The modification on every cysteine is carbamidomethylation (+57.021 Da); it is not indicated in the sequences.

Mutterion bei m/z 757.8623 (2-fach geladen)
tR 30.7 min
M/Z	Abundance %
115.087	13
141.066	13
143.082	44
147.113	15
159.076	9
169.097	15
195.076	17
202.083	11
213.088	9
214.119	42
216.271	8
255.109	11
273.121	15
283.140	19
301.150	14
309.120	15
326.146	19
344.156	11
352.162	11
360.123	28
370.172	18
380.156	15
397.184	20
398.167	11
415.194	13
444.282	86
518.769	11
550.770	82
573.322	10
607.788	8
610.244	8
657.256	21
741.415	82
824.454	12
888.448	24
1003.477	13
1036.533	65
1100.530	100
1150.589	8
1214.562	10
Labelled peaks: [(147.113, "y1 +K"), (444.282, "y4 +PTV"), (573.322, "y5 +E"), (741.415, "y7 +PA"), (888.448, "y8 +M[+15.9949]"), (1003.477, "y9 +D"), (1100.530, "y10 +P"), (550.770, "y10^2"), (607.788, "y11^2 +N"), (143.082, "b2 +AA"), (214.119, "b3 +A"), (301.150, "b4 +S"), (415.194, "b5 +N"), (824.454, "y8-64"), (1036.533, "y10-64"), (518.769, "y10-64^2"), (283.140, "b4-18"), (397.184, "b5-18"), (398.167, "b5-17"), (610.244, "b7-17"), (115.087, "a2"), (141.066, "internal-AS-18"), (159.076, "internal-AS"), (169.097, "internal-PA"), (202.083, "internal-SN"), (213.088, "internal-PD"), (255.109, "internal-ASN-18"), (273.121, "internal-ASN"), (344.156, "internal-AASN"), (360.123, "internal-PDM[+15.9949]"), (370.172, "internal-ASNP"), (657.256, "internal-PDM[+15.9949]PAE")]
Call: AAASNPDM[+15.9949]PAEPTVK [99%]
Mods: oxidation on M8
Formula: C63H103N17O24S
Calculated mass: 1513.7083 Da
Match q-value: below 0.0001
Taxon: Ectocarpus siliculosus
Observed mass: 1513.710 Da
Residues whose order the peaks leave open: P9-A10, P12-V14

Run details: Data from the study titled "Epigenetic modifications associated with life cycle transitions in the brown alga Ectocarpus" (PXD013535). Taxonomy: Ectocarpus siliculosus. Conditions of this sample: strain: Ec32; material: histones from isolated nuclei; extract: acid-extracted histones, SDS-PAGE gel band, protease digest. Protein cleavage by trypsin. Data were collected with HCD fragmentation on Q Exactive HF-X.